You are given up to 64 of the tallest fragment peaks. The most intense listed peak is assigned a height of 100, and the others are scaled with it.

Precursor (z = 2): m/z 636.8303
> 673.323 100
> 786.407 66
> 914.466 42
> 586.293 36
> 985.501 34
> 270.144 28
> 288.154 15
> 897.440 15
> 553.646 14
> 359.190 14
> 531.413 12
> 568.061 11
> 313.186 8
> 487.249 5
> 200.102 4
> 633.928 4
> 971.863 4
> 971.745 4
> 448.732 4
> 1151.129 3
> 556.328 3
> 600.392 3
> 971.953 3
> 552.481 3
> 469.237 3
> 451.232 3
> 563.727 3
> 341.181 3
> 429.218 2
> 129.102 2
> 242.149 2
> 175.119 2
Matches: {"SSLAQISPENAR": "99%"}
Chemical formula: C52H89N17O20 | Monoisotopic mass: 1271.6470 Da | Explained intensity: 83% | Bonds covered: 6 of 11 | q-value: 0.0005 | Neutral mass: 1271.646 Da | Order not fixed by the main ion series: S1-L3, P8-A11
Interpreted peaks: 673.323 (y6); 786.407 (y7); 914.466 (y8); 586.293 (y5); 985.501 (y9); 270.144 (b3-H2O); 288.154 (b3); 897.440 (y8-NH3); 359.190 (b4); 313.186 (internal LAQ); 487.249 (b5); 200.102 (internal AQ); 448.732 (y8-H2O++); 469.237 (b5-H2O); 341.181 (b4-H2O); 242.149 (internal QI); 175.119 (y1)

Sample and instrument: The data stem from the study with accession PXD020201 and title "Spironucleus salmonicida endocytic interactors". Derived from Spironucleus salmonicida. Conditions of this sample: extract: native anti-HA co-immunoprecipitation eluate. Enzymatic digestion was performed using trypsin. The instrument used was Orbitrap Fusion Lumos.